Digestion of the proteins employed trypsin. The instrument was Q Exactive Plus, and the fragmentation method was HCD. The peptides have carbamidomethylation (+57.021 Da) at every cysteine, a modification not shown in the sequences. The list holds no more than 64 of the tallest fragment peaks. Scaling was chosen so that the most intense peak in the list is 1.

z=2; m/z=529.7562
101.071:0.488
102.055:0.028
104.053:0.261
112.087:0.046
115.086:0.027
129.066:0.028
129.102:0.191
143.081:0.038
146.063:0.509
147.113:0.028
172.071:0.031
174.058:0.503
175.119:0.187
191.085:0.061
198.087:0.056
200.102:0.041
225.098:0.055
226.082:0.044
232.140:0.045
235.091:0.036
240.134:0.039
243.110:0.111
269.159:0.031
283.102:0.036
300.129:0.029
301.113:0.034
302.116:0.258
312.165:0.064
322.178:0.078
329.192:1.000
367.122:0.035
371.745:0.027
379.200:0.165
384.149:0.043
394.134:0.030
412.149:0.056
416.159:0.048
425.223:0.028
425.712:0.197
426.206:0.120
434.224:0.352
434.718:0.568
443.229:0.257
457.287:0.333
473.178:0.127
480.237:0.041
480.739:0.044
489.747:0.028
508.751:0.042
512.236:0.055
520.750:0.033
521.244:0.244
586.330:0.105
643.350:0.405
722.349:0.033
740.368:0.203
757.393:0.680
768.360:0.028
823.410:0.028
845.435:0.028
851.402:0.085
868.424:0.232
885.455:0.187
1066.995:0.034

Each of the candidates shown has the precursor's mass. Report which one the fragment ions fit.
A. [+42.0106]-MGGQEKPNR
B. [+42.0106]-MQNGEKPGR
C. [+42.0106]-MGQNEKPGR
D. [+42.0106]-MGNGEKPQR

The answer is B. The b and y ion matches total 7 for A, 15 for B, 9 for C and 5 for D.

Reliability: 99%
Peak labels: 101.07 is imm(Q), 102.06 is imm(E), 104.05 is imm(M), 112.09 is imm(R-17), 146.06 is a1, 172.07 is int(NG), 174.06 is b1, 175.12 is y1, 232.14 is y2, 243.11 is int(QN), 283.10 is int(NGE-18), 300.13 is int(QNG), 301.11 is int(NGE), 302.12 is b2, 312.17 is y3-17, 322.18 is y6^2, 329.19 is y3, 379.20 is y7^2, 416.16 is b3, 434.22 is y8-18^2, 434.72 is y8-17^2, 443.23 is y8^2, 457.29 is y4, 473.18 is b4, 520.75 is precursor-18^2, 521.24 is precursor-17^2, 586.33 is y5, 643.35 is y6, 740.37 is y7-17, 757.39 is y7, 868.42 is y8-17, 885.46 is y8